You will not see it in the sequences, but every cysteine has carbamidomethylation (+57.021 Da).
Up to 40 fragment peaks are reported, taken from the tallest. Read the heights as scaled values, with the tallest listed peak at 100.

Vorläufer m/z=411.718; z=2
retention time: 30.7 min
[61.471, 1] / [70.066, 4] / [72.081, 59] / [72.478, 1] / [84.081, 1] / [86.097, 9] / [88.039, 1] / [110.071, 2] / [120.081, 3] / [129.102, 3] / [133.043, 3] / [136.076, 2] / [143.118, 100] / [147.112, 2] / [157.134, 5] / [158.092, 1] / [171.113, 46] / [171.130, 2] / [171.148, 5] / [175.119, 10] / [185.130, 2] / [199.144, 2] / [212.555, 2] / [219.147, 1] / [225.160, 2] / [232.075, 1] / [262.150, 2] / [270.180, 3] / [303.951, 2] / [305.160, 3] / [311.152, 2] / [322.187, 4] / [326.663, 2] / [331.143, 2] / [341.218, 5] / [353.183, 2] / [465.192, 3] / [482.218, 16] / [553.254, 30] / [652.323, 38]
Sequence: AVVACFR [99%]
Molecular formula: C36H59N11O9S
Calculated monoisotopic mass: 821.4218 Da
Share of listed intensity explained: 87%
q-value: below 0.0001
Residues the ladder does not order: A1-V2
Peak labels:
ion	m/z
a2	143.118
Imm-V	72.081
b2	171.113
y5	652.323
y4	553.254
y3	482.218
y1	175.119
int(VV-CO)	171.148
b4	341.218
y2	322.187
y2-NH3	305.160
Imm-F	120.081
y3-NH3	465.192
b3	270.180
Imm-C(cam)	133.043
y5++	326.663
int(VAC)	331.143
int(VV)	199.144
y1-NH3	158.092
int(AC)	232.075

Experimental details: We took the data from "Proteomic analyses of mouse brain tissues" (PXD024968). Derived from Mus musculus. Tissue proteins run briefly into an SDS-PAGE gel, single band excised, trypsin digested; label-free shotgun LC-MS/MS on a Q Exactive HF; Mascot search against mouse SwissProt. Enzyme: trypsin. MS2 spectra: HCD, acquired on Q Exactive HF.